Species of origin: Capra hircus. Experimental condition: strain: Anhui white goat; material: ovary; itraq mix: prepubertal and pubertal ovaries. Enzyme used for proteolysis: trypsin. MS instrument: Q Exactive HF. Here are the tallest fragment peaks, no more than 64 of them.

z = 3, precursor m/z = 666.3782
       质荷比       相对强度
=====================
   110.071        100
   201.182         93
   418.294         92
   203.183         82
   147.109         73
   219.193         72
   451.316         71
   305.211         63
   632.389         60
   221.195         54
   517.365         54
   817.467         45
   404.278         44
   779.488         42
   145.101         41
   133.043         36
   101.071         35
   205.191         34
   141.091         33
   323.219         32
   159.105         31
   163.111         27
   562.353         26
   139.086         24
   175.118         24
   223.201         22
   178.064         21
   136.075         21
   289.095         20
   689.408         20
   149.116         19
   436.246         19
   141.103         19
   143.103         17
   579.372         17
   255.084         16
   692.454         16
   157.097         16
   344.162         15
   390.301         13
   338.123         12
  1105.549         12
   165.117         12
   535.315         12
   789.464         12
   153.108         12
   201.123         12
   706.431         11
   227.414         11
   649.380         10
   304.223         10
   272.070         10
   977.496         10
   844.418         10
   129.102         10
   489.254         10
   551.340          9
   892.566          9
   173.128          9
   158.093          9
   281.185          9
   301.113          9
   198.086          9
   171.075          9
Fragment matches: 451.316 y1 +K(itraq8), 579.372 y2 +Q, 692.454 y3 +L, 779.488 y4 +S, 892.566 y5 +I, 418.294 b1 +(itraq8)-L, 517.365 b2 +V, 632.389 b3 +D, 689.408 b4 +G, 817.467 b5 +Q, 977.496 b6 +C(cam), 1105.549 b7 +Q, 562.353 y2-17, 390.301 a1, 301.113 internal DGQ, 101.071 immonium Q, 133.043 immonium C(cam), 305.211 intact tag
Putative peptide: (itraq8)-LVDGQC(cam)QISLQK(itraq8)
Estimated confidence: 0.99
PTMs: an iTRAQ 8-plex tag on the N-terminus, carbamidomethylation on C6 and an iTRAQ 8-plex tag on K12 | Mass error: -5.5 ppm | Intensity explained: 35% | Bond coverage: 11 of 11 | Precursor neutral mass: 1996.113 Da | Stretches of unproven order: none